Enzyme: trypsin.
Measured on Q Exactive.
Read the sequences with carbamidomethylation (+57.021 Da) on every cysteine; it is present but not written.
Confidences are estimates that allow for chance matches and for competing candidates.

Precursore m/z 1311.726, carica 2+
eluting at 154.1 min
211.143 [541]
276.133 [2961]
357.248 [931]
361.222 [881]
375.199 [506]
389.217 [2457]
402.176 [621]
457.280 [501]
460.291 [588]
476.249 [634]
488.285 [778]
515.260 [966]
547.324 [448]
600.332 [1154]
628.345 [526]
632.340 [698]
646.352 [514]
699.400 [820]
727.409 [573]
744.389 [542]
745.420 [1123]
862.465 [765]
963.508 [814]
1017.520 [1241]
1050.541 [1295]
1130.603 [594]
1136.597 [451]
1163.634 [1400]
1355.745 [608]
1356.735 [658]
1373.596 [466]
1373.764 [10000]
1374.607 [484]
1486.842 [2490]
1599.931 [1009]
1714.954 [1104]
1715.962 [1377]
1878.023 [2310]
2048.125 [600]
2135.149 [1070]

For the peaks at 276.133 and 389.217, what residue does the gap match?
Peak-to-peak difference 113.084; matches leucine or isoleucine (L/I), residue mass 113.084.

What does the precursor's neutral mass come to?
It is 2621.437 Da, since (m/z − 1.00728) × 2 gives that value.

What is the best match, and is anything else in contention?
GAFLVSGIYDLLPILSTYVNEPLK
Match probability: 0.99

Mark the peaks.
y3 = 357.248, y5 = 600.332, y6 = 699.400, y7 = 862.465, y8 = 963.508, y9 = 1050.541, y10 = 1163.634, y12 = 1373.764, y13 = 1486.842, y14 = 1599.931, y15 = 1714.954, y16 = 1878.023, y18 = 2048.125, y19 = 2135.149, b3 = 276.133, b4 = 389.217, b5 = 488.285, b7 = 632.340, b8 = 745.420, b11 = 1136.597, y12-H2O = 1355.745, y12-NH3 = 1356.735, b8-H2O = 727.409, a4 = 361.222, a5 = 460.291, internal LP = 211.143, y15 isotope = 1715.962

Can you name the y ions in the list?
y3, y5, y6, y7, y8, y9, y10, y12, y13, y14, y15, y16, y18 and y19.

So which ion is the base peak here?
The signal at m/z 1373.764 is annotated y12: the last 12 residues (PILSTYVNEPLK), charge 1+.